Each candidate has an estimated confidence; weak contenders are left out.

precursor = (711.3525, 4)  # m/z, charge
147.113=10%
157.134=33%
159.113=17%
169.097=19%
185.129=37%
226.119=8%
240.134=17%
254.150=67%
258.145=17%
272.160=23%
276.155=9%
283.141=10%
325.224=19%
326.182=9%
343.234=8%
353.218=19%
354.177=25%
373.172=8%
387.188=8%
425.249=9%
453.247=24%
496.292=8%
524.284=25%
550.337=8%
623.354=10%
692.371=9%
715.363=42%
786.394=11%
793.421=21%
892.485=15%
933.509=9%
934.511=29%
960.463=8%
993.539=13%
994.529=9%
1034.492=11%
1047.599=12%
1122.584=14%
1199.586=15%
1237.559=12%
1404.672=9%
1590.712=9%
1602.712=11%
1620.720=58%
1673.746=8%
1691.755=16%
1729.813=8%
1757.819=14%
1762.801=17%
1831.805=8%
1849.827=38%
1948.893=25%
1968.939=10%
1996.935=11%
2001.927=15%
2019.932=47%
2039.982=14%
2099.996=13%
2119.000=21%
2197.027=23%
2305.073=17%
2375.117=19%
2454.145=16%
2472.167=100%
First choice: unidentified

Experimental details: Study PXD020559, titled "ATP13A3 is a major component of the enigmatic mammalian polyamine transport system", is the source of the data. Material from Cricetulus griseus was analysed. Protein cleavage by trypsin. Acquisition was done on Q Exactive HF. Multiply charged fragments may be listed at their singly charged m/z, since the data were charge-deconvoluted.